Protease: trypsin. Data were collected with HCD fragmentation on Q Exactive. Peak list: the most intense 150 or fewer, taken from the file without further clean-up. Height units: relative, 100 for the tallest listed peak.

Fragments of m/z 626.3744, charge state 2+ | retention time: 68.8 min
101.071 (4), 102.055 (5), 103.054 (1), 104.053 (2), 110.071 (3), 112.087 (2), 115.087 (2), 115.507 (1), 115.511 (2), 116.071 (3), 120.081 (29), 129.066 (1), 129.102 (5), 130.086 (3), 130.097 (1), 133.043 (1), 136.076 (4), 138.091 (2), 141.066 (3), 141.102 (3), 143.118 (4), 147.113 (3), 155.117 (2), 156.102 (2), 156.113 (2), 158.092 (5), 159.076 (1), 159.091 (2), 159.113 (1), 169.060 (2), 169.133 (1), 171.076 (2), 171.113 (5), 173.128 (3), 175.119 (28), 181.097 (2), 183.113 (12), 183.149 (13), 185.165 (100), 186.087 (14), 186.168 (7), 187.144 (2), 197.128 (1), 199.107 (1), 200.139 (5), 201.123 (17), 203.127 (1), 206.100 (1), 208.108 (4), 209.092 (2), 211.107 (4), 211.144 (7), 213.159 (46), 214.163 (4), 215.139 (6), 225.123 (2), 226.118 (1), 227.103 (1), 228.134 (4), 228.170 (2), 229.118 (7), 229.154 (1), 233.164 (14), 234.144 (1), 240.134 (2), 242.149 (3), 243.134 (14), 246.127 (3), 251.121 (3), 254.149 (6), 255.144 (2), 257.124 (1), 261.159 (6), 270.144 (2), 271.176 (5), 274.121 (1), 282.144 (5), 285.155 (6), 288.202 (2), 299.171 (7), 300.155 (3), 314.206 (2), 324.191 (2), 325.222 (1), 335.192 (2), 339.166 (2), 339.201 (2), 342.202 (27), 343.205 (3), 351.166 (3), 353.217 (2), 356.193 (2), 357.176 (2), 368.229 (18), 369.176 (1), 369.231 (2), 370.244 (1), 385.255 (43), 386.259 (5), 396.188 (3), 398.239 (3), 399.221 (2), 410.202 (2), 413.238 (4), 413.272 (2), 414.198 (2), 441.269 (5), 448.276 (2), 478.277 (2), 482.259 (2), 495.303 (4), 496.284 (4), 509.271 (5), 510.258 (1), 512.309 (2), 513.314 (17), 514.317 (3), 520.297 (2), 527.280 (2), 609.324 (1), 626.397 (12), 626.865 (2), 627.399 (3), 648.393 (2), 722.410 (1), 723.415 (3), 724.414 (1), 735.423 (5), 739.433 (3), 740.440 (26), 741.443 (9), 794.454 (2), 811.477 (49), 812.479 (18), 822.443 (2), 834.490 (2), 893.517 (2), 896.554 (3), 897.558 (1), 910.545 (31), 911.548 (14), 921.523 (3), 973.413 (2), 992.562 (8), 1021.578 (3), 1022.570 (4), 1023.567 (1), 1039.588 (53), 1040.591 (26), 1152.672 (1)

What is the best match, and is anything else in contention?
- VIEVANLQPIR (confidence 99%)

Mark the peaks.
101.071: Imm-Q
102.055: Imm-E
112.087: Imm-R-NH3
143.118: int. VA-CO
158.092: y1-NH3
171.113: int. VA
175.119: y1
183.149: int. PI-CO
185.165: a2
186.087: int. AN
186.168: a2 iso1
200.139: int. NL-CO
201.123: int. EV-CO
211.107: int. EV-H2O
211.144: int. PI
213.159: b2
214.163: b2 iso1
215.139: int. IE-CO
225.123: int. IE-H2O
226.118: int. QP
228.134: int. NL
229.118: int. EV
242.149: int. LQ
243.134: int. IE
271.176: y2-NH3
282.144: int. EVA-H2O
285.155: int. VAN
288.202: y2
299.171: int. ANL
300.155: int. EVA
314.206: a3
324.191: b3-H2O
339.201: int. LQP
342.202: b3
343.205: b3 iso1
356.193: int. NLQ
368.229: y3-NH3
369.231: y3-NH3 iso1
385.255: y3
386.259: y3 iso1
398.239: int. VANL
413.238: int. IEVA
413.272: a4
414.198: int. EVAN
441.269: b4
495.303: y4-H2O
496.284: y4-NH3
512.309: b5
513.314: y4
514.317: y4 iso1
520.297: y9++
609.324: b6-NH3
722.410: b7-NH3
723.415: y6-NH3
724.414: y6-NH3 iso1
739.433: b7
740.440: y6
741.443: y6 iso1
794.454: y7-NH3
811.477: y7
812.479: y7 iso1
893.517: y8-NH3
910.545: y8
911.548: y8 iso1
1021.578: y9-H2O
1022.570: y9-NH3
1023.567: y9-NH3 iso1
1039.588: y9
1040.591: y9 iso1
1152.672: y10

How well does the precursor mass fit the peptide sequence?
The error is -0.3 ppm relative to the theoretical m/z of 626.3746.

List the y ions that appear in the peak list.
y1, y2, y3, y4, y6, y7, y8, y9 and y10.

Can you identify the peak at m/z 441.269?
The peak at m/z 441.269 is the ion b4, which here means the first 4 residues (VIEV), charge 1+.

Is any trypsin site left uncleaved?
No, none.